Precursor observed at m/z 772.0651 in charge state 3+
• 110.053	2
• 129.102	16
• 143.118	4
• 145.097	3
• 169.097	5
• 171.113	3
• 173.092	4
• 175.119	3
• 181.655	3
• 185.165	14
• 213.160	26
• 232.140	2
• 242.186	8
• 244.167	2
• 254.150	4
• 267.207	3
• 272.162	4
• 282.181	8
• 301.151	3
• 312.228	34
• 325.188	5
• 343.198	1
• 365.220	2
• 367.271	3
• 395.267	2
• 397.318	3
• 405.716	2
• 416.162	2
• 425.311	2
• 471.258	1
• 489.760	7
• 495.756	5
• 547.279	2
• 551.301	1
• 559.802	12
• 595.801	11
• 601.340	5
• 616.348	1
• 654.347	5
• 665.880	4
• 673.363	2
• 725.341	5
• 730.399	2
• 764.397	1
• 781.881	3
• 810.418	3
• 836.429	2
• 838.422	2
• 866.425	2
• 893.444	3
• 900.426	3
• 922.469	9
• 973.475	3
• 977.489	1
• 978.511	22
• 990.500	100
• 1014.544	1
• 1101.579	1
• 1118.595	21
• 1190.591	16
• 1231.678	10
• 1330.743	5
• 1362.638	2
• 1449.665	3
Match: AVTAQPALISGDPDPAHNEVVGR - 99%
Mods: none; Formula: C99H160N30O34; Theoretical neutral mass: 2313.1713 Da; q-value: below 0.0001; Residues the ladder does not order: A1-V2, P6-A7, G11-D12, P15-A16, N18-V21
Fragment ions: 175.119 is y1; 232.140 is y2; 673.363 is y6; 810.418 is y7; 405.716 is y7++; 978.511 is y9; 489.760 is y9++; 547.279 is y10++; 1190.591 is y11; 595.801 is y11++; 1362.638 is y13; 1449.665 is y14; 725.341 is y14++; 781.881 is y15++; 838.422 is y16++; 922.469 is y18++; 171.113 is b2; 272.162 is b3; 343.198 is b4; 471.258 is b5; 977.489 is y19-H2O++; 254.150 is b3-H2O; 325.188 is b4-H2O; 143.118 is a2; 244.167 is a3; 282.181 is internal PAL; 301.151 is internal TAQ; 395.267 is internal PALI
Further peaks fit a co-eluting peptide: LVVIKPYEANQLR (2+), giving 213.160 is b2; 312.228 is b3; 425.311 is b4; 601.340 is y5; 893.444 is y7; 990.500 is y8; 1118.595 is y9; 1231.678 is y10; 1330.743 is y11

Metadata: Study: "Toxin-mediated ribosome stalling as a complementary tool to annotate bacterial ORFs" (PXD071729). The sample derives from Mycobacterium tuberculosis H37Rv. Digestion of the proteins employed trypsin. The data come from Orbitrap Eclipse.